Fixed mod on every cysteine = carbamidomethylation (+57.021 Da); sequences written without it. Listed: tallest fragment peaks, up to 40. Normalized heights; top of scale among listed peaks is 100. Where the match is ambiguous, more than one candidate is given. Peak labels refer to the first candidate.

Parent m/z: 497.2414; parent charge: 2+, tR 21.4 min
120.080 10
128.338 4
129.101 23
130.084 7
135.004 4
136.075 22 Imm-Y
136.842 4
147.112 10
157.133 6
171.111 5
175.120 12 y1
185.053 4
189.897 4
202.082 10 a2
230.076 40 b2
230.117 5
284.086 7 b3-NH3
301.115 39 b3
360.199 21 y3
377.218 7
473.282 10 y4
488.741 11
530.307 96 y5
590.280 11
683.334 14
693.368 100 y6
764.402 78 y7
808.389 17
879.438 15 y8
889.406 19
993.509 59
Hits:
#1 NDAYGIGQR - 99%
Calculated monoisotopic mass: 992.4676 Da
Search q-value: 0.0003
Protein: LD23647p (Dmel\CG5787, Q9VK59)
Location: 8-16
Taxon: Drosophila melanogaster
Order not shown by the fragments: G7-Q8

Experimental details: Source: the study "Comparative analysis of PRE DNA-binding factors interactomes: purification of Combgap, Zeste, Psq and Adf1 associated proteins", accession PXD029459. Organism(s): Drosophila melanogaster. Experimental condition: strain: S2 cells; material: nuclear extract; extract: immunoprecipitation eluate. Proteins were subjected to digestion with trypsin. Note that the instrument was Orbitrap Fusion Lumos.